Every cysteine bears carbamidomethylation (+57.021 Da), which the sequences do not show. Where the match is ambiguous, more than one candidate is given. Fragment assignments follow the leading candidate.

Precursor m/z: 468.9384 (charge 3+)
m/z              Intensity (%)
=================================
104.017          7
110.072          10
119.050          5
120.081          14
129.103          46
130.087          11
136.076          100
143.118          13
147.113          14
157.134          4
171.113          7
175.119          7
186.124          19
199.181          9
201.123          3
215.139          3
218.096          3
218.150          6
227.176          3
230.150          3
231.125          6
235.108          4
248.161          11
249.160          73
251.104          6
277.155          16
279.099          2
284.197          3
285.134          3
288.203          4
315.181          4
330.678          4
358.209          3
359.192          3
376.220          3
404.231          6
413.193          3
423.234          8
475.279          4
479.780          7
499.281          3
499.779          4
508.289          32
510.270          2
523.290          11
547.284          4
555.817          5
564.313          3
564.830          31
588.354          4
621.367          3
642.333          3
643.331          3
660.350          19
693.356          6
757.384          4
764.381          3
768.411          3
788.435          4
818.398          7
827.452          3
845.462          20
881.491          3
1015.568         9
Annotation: 147.11: y_1 +K, 248.16: y_2 +T, 376.22: y_3 +Q, 523.29: y_4 +F, 660.35: y_5 +H, 330.68: y_5(2+), 788.44: y_6 +K, 845.46: y_7 +G, 423.23: y_7(2+), 479.78: y_8(2+) +I, 1015.57: y_9 +G, 508.29: y_9(2+), 564.83: y_10(2+) +I, 621.37: y_11(2+) +I, 277.16: b_2 +YI, 129.10: y_1-H2O, 130.09: y_1-NH3, 230.15: y_2-H2O, 358.21: y_3-H2O, 359.19: y_3-NH3, 642.33: y_5-H2O, 827.45: y_7-H2O, 499.28: y_9-H2O(2+), 499.78: y_9-NH3(2+), 249.16: a_2, 143.12: IG-CO internal, 171.11: IG internal, 186.12: GK internal, 199.18: II-CO internal, 227.18: II internal, 284.20: IIG internal, 285.13: HF internal, 413.19: HFQ internal, 110.07: imm H, 120.08: imm F, 136.08: imm Y
Possible sequences:
1. YIIGIGKHFQTK (prob. 99%)
Elemental formula: C67H105N17O16; Calculated monoisotopic mass: 1403.7925 Da; Mass error: +0.6 ppm; Cleavages seen: 11 of 11; Source protein: Integrin alpha-L (ITGAL, P20701); Position in protein: 282-293; Species: Homo sapiens; Observed mass: 1403.793 Da

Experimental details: Species sampled: Homo sapiens. Experimental condition: material: peripheral blood mononuclear cells; treatment: inflammatory stimulation plus dexamethasone; extract: cytoplasmic proteins. Proteins were proteolysed with trypsin. Frag. method: HCD.